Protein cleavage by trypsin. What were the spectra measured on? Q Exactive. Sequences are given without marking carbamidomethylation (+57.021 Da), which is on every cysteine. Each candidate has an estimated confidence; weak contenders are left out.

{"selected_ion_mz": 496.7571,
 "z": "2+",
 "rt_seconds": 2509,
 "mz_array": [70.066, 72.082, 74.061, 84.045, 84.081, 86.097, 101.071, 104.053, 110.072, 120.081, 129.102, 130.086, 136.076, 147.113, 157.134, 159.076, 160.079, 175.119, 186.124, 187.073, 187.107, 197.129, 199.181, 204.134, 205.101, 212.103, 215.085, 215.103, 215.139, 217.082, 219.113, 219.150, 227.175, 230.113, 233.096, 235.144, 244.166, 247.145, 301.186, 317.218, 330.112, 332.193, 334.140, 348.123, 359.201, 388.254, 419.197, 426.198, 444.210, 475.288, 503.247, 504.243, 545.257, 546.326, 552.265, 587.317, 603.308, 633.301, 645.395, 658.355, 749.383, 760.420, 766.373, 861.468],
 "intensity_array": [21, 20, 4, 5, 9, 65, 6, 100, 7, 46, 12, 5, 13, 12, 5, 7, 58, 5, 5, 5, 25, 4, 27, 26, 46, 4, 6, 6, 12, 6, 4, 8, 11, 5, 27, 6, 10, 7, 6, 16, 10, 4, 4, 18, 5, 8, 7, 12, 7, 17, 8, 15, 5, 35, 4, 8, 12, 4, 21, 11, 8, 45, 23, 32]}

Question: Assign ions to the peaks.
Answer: 72.082 -> imm V; 74.061 -> imm T; 84.081 -> imm K-NH3; 86.097 -> imm L/I; 104.053 -> imm M; 129.102 -> y1-H2O; 130.086 -> y1-NH3; 147.113 -> y1; 159.076 -> int. AS; 186.124 -> y2-H2O; 187.107 -> y2-NH3; 204.134 -> y2; 205.101 -> a2; 212.103 -> int. ASA-H2O; 215.085 -> b2-H2O; 215.103 -> int. DV; 217.082 -> int. TD; 230.113 -> int. ASA; 233.096 -> b2; 317.218 -> y3; 330.112 -> b3-H2O; 348.123 -> b3; 388.254 -> y4; 475.288 -> y5; 546.326 -> y6; 645.395 -> y7; 760.420 -> y8; 861.468 -> y9

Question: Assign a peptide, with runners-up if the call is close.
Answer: MTDVASAIGK
Estimated probability: 99%
Looks chimeric with: ILYVGDQGK/2 at m/z 496.77, with 227.175 -> b2; 332.193 -> y3; 504.243 -> y5; 603.308 -> y6; 766.373 -> y7